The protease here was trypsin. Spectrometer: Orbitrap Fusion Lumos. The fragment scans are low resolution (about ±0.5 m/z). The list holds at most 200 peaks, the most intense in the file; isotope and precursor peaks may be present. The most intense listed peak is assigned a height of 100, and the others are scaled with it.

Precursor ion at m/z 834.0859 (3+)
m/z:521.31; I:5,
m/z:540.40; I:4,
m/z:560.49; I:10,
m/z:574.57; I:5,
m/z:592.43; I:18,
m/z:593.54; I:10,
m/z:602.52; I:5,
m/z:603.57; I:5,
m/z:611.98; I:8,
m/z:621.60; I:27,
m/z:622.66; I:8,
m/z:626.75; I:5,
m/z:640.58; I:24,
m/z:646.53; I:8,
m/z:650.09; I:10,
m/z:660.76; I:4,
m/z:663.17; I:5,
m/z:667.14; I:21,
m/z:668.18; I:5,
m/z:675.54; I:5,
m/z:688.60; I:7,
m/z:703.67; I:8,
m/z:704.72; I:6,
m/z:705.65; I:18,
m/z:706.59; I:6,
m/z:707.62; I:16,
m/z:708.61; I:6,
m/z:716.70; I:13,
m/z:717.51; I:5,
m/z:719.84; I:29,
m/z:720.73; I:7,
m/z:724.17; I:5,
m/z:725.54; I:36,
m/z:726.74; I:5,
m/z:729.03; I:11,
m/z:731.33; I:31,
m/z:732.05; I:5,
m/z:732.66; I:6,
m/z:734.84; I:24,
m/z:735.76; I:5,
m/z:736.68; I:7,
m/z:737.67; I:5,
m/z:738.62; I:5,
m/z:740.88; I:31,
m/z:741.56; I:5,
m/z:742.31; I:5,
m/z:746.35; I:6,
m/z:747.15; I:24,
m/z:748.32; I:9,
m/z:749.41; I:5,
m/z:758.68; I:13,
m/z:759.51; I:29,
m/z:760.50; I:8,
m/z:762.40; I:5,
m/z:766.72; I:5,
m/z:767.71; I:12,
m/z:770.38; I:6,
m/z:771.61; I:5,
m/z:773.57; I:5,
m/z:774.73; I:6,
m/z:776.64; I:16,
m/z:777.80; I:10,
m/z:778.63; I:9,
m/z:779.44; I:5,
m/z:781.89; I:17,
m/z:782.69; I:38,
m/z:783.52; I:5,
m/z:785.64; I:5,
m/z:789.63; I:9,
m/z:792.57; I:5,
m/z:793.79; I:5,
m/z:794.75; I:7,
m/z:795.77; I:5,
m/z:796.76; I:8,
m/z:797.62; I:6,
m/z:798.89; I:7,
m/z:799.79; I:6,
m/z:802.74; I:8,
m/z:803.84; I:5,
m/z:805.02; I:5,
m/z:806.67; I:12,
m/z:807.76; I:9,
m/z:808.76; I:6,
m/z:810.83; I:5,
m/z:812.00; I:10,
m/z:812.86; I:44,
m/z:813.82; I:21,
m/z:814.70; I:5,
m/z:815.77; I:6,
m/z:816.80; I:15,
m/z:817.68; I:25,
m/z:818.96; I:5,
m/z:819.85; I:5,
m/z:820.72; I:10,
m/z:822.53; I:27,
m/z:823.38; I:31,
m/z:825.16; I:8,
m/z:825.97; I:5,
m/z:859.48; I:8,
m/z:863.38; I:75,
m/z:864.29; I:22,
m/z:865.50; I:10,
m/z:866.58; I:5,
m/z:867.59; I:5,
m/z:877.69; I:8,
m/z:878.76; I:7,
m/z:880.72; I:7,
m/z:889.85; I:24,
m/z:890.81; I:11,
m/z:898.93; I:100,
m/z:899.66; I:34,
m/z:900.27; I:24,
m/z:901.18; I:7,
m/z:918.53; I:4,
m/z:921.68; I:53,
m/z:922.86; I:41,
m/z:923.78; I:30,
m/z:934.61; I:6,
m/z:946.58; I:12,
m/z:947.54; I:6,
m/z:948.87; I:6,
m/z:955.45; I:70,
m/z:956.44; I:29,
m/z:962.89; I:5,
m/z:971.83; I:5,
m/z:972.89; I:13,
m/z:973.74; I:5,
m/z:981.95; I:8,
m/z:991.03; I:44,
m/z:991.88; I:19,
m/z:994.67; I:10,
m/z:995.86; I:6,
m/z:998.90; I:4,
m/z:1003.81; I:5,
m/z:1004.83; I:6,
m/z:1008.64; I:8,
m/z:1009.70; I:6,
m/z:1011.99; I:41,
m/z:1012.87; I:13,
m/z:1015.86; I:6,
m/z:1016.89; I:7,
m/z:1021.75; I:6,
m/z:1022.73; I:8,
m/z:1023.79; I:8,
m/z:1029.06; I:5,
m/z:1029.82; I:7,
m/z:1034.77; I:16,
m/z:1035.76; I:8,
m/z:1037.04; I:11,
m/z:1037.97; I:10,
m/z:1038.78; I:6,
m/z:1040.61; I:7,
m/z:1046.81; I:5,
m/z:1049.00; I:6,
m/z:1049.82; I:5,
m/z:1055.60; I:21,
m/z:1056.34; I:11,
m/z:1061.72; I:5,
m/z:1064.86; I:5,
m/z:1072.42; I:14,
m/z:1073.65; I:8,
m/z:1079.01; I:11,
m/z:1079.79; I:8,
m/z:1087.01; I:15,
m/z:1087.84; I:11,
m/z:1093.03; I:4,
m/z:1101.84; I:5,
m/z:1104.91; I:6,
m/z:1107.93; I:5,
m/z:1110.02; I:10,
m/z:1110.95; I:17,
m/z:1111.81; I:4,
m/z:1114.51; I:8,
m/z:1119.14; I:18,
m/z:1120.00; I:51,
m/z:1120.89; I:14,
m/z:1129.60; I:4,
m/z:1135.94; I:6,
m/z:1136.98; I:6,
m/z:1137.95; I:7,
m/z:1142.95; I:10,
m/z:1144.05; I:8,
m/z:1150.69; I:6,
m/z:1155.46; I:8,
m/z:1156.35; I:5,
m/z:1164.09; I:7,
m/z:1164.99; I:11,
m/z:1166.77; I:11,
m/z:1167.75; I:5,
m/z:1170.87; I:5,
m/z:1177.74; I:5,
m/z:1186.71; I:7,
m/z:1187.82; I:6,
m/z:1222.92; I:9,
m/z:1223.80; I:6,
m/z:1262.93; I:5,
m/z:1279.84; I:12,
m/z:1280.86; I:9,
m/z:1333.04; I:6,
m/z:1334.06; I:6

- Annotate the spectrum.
  y8 994.67
y11(2+) +PQL 667.14
y12(2+) +K 731.33
y13(2+) +Y 812.86
y14(2+) +T 863.38
y15(2+) +A 898.93
y16(2+) +L 955.45
y17(2+) +A 991.03
y19(2+) +EE 1120.00
y8 13C 995.86

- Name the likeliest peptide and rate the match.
  DFEEALATYKPQLEEDPIVHR
Conf.: 95%
Next best: -

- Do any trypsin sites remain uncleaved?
  Zero.

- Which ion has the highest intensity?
  m/z 898.93 represents y15(2+), namely the last 15 residues (ATYKPQLEEDPIVHR), charge 2+.

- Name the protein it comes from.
  PCI domain-containing protein (SELMODRAFT_406233, D8R1Q0), residues 303 to 323.

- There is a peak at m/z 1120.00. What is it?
  m/z 1120.00 = y19(2+); the last 19 residues (EEALATYKPQLEEDPIVHR), charge 2+.